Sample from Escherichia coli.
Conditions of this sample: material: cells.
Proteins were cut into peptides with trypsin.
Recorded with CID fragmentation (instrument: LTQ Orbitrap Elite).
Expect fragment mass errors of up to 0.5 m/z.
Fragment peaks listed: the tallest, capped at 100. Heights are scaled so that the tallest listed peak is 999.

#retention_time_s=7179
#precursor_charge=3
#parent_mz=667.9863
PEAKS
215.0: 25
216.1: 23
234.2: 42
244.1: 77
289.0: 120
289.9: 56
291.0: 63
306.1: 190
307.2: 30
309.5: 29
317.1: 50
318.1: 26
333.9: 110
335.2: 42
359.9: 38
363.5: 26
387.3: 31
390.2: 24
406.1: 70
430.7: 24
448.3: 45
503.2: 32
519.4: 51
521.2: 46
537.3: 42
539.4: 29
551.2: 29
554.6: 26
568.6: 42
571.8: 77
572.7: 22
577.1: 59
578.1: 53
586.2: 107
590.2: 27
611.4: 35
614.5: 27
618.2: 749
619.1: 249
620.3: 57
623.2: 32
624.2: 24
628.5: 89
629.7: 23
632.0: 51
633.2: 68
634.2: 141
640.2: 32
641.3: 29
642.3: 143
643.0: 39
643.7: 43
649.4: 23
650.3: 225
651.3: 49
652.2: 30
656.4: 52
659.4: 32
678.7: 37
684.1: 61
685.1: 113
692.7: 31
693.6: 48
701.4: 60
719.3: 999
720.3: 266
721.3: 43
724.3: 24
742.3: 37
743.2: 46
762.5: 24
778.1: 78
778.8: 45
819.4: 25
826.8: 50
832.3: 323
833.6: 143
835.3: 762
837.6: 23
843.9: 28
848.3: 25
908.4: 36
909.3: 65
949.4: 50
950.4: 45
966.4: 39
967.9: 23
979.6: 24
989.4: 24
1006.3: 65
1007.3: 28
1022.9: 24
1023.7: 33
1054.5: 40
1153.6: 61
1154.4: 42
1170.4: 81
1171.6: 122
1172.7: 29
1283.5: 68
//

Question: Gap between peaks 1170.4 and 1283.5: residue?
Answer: The two peaks differ by 113.1; this matches leucine or isoleucine (L/I), residue mass 113.1.

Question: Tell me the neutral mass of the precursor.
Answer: 2000.937 Da, which is the difference m/z − 1.00728 multiplied by 3.

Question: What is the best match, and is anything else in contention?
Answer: WFNADKGFGFITPDDGSK
Confidence: secure

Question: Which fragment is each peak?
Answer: 234.2 = y2; 291.0 = y3; 406.1 = y4; 521.2 = y5; 618.2 = y6; 719.3 = y7; 832.3 = y8; 685.1 = y13^2+; 742.3 = y14^2+; 835.3 = y16^2+; 908.4 = y17^2+; 634.2 = b5; 966.4 = b8; 1170.4 = b10; 586.2 = b10^2+; 1283.5 = b11; 642.3 = b11^2+; 692.7 = b12^2+; 949.4 = b8-NH3; 306.1 = a2; 619.1 = y6 isotope; 720.3 = y7 isotope

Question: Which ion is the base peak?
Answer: Ion: y7. m/z: 719.3. Corresponds to the last 7 residues (TPDDGSK), charge 1+.

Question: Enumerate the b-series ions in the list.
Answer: b5, b8, b10, b11 and b12.

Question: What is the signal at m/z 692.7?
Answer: m/z 692.7 is b12^2+: the first 12 residues (WFNADKGFGFIT), charge 2+.

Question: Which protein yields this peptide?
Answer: Cold shock protein CspA (cspA, P0A9Y1), residues 11 to 28 (shared; other genes: 1).